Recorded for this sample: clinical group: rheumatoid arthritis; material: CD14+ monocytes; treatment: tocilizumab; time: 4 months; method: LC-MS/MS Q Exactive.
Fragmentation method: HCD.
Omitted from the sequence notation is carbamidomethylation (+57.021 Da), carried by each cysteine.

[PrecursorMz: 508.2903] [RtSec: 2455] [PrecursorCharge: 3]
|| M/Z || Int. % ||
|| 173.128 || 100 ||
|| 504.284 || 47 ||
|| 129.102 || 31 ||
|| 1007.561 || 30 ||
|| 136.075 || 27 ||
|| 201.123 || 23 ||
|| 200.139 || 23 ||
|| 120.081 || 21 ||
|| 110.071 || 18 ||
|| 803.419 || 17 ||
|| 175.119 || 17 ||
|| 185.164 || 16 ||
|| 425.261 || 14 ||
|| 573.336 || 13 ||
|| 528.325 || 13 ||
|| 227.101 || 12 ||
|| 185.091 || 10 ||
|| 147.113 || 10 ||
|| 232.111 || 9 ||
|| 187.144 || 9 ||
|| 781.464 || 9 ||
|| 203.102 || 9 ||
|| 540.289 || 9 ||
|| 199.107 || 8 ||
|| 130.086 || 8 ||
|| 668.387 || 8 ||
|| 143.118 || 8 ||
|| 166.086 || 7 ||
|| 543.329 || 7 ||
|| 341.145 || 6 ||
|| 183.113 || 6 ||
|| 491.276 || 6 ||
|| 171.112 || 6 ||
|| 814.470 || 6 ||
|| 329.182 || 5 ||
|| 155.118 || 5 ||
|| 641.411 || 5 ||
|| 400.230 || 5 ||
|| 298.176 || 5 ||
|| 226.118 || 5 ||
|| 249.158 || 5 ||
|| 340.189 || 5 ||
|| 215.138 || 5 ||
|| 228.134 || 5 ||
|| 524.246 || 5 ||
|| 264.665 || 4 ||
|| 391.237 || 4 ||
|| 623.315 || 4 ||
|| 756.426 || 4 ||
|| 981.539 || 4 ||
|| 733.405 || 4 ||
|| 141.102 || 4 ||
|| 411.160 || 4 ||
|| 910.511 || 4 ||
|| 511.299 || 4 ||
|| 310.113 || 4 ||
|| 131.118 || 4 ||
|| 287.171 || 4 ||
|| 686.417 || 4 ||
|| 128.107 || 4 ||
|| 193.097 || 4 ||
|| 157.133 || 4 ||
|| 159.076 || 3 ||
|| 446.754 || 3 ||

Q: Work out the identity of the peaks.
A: 175.119 [y1 +R]; 425.261 [y3 +HL]; 540.289 [y4 +D]; 668.387 [y5 +K]; 781.464 [y6 +L]; 391.237 [y6^2+]; 910.511 [y7 +E]; 1007.561 [y8 +P]; 504.284 [y8^2+]; 201.123 [b2 +SL]; 446.754 [y7-H2O^2+]; 183.113 [b2-H2O]; 173.128 [a2]; 185.091 [internal TT-H2O]; 187.144 [internal LT-CO]; 199.107 [internal PE-CO]; 203.102 [internal TT]; 215.138 [internal LT]; 227.101 [internal PE]; 340.189 [internal IPE]; 110.071 [immonium H]

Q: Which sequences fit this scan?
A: SLTTIPELKDHLR (prob. 99%)

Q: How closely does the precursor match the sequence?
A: Theoretical m/z = 508.2911, thus error = -1.6 ppm.

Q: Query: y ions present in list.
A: y1, y3, y4, y5, y6, y7 and y8.

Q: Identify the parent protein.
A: Fermitin family homolog 3 (FERMT3, Q86UX7), residues 345 to 357.